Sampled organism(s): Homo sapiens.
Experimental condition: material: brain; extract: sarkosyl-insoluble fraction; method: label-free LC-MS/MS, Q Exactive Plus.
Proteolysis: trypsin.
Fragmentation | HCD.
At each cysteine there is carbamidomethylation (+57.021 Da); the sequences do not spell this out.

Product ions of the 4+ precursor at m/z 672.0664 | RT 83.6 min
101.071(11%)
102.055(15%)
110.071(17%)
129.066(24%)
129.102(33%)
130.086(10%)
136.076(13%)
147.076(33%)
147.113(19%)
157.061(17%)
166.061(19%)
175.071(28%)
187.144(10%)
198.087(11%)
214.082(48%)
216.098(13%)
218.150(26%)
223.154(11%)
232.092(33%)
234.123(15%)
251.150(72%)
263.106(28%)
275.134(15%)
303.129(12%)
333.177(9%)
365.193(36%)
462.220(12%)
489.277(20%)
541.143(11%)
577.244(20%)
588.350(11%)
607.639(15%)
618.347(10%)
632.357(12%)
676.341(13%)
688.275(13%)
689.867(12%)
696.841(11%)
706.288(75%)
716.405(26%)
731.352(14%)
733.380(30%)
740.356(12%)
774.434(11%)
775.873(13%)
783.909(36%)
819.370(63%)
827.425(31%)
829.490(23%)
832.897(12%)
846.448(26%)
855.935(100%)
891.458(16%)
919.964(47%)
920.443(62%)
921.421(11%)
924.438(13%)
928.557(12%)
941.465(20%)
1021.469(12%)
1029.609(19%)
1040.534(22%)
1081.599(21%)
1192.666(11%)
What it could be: {"IHNPVDGIKESSDSANTTIEDEDAK": "99%"}
Modifications: none | Formula: C110H177N31O47 | Protein: Calcium/calmodulin-dependent protein kinase type II subunit beta (CAMK2B, Q13554) | Residues: 384-408 | Taxon: Homo sapiens | Precursor neutral mass: 2684.236 Da | Order not fixed by the main ion series: I1-H2, P4-D6, G7-I8, K9-D13
Peak assignments: 706.288 y6; 251.150 b2; 819.370 y7; 365.193 b3; 129.102 y1-H2O; 218.150 y2; 846.448 b8; 577.244 y5; 147.113 y1; 110.071 imm. H; 102.055 imm. E; 731.352 b14-H2O^2; 676.341 b6; 775.873 b15^2; 688.275 y6-H2O; 832.897 b16^2; 740.356 b14^2; 1021.469 y9; 462.220 y4; 696.841 b13^2; 223.154 a2; 130.086 y1-NH3; 333.177 y3